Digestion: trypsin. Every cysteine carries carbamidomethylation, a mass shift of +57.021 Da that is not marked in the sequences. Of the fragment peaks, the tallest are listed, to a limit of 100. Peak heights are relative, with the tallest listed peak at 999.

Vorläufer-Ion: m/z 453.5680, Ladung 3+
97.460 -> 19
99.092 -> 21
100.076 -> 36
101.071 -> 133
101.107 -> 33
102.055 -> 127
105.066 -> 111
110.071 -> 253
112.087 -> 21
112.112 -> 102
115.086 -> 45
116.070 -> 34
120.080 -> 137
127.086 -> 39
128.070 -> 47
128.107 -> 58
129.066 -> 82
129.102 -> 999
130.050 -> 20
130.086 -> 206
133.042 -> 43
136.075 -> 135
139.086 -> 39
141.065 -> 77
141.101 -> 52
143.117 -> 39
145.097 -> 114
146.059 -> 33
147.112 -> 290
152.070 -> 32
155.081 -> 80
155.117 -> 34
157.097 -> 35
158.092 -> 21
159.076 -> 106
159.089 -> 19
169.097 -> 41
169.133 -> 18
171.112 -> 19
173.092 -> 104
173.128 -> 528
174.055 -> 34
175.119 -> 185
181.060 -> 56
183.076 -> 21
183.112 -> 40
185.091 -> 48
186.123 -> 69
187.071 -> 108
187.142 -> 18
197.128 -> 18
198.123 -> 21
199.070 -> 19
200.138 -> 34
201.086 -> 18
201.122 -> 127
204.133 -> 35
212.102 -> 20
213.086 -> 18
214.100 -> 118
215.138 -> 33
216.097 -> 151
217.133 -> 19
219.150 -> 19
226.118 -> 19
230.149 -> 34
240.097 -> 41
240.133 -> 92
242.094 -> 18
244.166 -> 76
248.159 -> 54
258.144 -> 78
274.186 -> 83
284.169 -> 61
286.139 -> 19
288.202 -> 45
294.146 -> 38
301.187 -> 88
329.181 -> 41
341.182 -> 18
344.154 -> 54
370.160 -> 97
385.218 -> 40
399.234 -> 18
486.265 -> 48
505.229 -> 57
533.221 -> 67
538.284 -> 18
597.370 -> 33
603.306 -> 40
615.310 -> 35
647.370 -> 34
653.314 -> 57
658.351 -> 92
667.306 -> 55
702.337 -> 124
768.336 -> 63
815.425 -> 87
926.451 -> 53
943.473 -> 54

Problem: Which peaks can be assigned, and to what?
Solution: y1 +K = 147.112; y2 +H = 284.169; y3 +T = 385.218; y4 +T = 486.265; y5 +E = 615.310; y6 +S = 702.337; y7 +L = 815.425; y8 +Q = 943.473; b2 +SI = 201.122; y1-H2O = 129.102; y1-NH3 = 130.086; y8-NH3 = 926.451; b2-H2O = 183.112; a2 = 173.128; internal ISQ = 329.181; internal SQQ = 344.154; Imm-Q = 101.071; Imm-K = 101.107; Imm-E = 102.055; Imm-H = 110.071

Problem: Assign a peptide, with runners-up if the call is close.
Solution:
1. SISQQLSETTHK [0.99]

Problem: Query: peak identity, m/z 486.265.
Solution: m/z: 486.265 | Ion: y4 | Description: the last 4 residues (TTHK), charge 1+

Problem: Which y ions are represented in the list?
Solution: y1, y2, y3, y4, y5, y6, y7 and y8.